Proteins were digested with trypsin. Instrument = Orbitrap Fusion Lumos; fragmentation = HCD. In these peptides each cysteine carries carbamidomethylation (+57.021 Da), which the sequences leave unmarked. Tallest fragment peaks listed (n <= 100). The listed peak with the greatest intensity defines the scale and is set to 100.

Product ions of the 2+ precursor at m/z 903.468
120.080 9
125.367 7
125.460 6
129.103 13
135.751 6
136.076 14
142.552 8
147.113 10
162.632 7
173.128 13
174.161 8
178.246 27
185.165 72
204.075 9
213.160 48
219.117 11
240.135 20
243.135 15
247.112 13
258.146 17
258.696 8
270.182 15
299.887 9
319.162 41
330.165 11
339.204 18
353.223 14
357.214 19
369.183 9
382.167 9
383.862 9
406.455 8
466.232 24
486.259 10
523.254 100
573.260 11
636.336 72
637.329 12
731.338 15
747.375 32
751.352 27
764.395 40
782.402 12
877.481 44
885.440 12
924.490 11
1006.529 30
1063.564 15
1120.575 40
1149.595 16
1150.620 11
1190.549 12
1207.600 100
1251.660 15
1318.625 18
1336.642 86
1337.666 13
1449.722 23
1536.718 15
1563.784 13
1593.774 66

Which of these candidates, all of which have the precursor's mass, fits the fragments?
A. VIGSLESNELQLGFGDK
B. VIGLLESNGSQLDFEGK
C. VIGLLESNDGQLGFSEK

Result: A, VIGSLESNELQLGFGDK. How many b and y ions match? 16 for A, 4 for B and 4 for C.

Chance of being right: 99%
Peak identities:
immonium F	120.080
y1-H2O	129.103
y1	147.113
a2	185.165
b2	213.160
int(IGS-H2O)	240.135
int(LE)	243.135
int(IGS)	258.146
b3	270.182
y3	319.162
int(SLE)	330.165
b4-H2O	339.204
b4	357.214
y4	466.232
y5	523.254
y6	636.336
y7-NH3	747.375
y7	764.395
b8-H2O	782.402
y8	877.481
y9	1006.529
y10	1120.575
y11	1207.600
y12-H2O	1318.625
y12	1336.642
y13	1449.722
y15	1593.774